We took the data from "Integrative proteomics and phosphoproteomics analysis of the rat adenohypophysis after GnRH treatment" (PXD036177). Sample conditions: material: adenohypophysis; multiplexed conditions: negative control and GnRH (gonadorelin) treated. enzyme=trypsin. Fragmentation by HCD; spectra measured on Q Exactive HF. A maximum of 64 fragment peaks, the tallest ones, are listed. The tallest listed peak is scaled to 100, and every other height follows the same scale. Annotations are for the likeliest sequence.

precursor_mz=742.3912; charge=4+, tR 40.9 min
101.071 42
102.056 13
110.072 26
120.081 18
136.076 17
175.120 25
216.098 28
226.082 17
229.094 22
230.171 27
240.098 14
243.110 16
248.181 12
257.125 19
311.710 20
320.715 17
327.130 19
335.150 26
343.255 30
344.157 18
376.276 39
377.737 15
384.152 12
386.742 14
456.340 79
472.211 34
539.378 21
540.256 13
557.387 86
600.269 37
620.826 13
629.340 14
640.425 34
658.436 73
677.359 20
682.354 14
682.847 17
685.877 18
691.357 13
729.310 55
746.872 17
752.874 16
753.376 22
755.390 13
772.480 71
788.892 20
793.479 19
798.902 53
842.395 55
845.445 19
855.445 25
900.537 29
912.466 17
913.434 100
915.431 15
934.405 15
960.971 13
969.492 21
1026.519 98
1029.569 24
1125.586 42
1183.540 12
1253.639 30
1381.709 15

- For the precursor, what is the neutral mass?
  The expression (m/z − 1.00728) × 4 evaluates to 2965.536 Da.

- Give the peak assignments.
  m/z 101.07: Q immonium
m/z 102.06: E immonium
m/z 110.07: H immonium
m/z 175.12: y1
m/z 216.10: internal TN
m/z 229.09: internal NN
m/z 230.17: intact tag
m/z 243.11: internal NQ
m/z 257.13: internal QQ
m/z 335.15: y2
m/z 343.26: b1
m/z 344.16: internal TNQ
m/z 456.34: b2
m/z 472.21: y3
m/z 539.38: b3-H2O
m/z 557.39: b3
m/z 600.27: y4
m/z 640.43: b4-H2O
m/z 658.44: b4
m/z 682.35: y11-H2O++
m/z 682.85: y11-NH3++
m/z 691.36: y11++
m/z 729.31: y5
m/z 746.87: y12-NH3++
m/z 755.39: y12++
m/z 772.48: b5
m/z 798.90: y13++
m/z 842.40: y6
m/z 855.45: y14++
m/z 900.54: b6
m/z 912.47: y15++
m/z 913.43: y7
m/z 960.97: y16-NH3++
m/z 969.49: y16++
m/z 1026.52: y8
m/z 1125.59: y9
m/z 1253.64: y10
m/z 1381.71: y11

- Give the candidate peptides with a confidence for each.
  (tmt)-LITTNQENNLSQQQVLALEQHC(cam)R
Assignment confidence: 99%
Competing matches: none close

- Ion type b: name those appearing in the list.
  b1, b2, b3, b4, b5 and b6.

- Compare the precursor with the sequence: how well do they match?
  From the calculated m/z, 742.3883, an error of +3.9 ppm follows.

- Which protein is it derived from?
  Golgin subfamily A member 1 (Golga1, A6JEW1), residues 387 to 409.

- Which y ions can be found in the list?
  y1, y2, y3, y4, y5, y6, y7, y8, y9, y10, y11, y12, y13, y14, y15 and y16.